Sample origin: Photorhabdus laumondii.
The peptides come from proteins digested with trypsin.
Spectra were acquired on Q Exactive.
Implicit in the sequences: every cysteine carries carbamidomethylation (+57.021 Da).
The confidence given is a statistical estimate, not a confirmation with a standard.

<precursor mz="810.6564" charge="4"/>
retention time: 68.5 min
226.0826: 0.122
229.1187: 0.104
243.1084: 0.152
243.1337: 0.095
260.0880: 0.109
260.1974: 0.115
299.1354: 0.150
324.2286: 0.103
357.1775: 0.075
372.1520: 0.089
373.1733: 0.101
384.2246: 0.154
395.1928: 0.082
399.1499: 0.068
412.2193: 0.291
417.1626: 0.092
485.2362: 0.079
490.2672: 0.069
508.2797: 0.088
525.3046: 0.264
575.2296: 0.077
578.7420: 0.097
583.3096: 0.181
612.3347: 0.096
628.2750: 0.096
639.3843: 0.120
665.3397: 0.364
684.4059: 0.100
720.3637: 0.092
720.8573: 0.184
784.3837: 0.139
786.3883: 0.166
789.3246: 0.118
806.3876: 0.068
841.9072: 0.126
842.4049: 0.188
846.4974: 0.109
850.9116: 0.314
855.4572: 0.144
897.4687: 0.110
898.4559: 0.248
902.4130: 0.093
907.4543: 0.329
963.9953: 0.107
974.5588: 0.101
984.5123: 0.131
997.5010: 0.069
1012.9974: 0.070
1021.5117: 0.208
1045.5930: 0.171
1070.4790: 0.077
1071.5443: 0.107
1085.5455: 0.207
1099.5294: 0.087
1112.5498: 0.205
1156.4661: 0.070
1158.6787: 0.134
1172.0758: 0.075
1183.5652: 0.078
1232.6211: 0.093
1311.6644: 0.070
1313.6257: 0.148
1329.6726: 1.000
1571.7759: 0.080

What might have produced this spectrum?
SNPLLSGDISDVDLLENQPFTETDHEILK
Assignment confidence: near certain, 99%

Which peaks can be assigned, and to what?
DI internal = 229.1187; NQ internal = 243.1084; LE internal = 243.1337; SGD internal = 260.0880; y2 = 260.1974; b3 = 299.1354; PLL internal = 324.2286; LEN internal = 357.1775; ENQ internal = 372.1520; LSGD internal = 373.1733; a4 = 384.2246; b4-17 = 395.1928; b4 = 412.2193; SDVD internal = 417.1626; LENQ internal = 485.2362; b5-17 = 508.2797; b5 = 525.3046; PLLSGD internal = 583.3096; b6 = 612.3347; y5 = 639.3843; y11^2 = 665.3397; y12-18^2 = 720.3637; y12-17^2 = 720.8573; b8 = 784.3837; y13^2 = 786.3883; y14-18^2 = 841.9072; y14-17^2 = 842.4049; y14^2 = 850.9116; y7 = 855.4572; b9 = 897.4687; y15-18^2 = 898.4559; y15^2 = 907.4543; y16^2 = 963.9953; y17-17^2 = 1012.9974; y17^2 = 1021.5117; a11 = 1071.5443; y9 = 1085.5455; b11 = 1099.5294; y20^2 = 1172.0758; y10 = 1232.6211; y11-18 = 1311.6644; b13 = 1313.6257; y11 = 1329.6726; y13 = 1571.7759

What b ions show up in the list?
b3, b4, b5, b6, b8, b9, b11 and b13.

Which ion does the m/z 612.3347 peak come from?
m/z: 612.3347 | Ion: b6 | Description: the first 6 residues (SNPLLS), charge 1+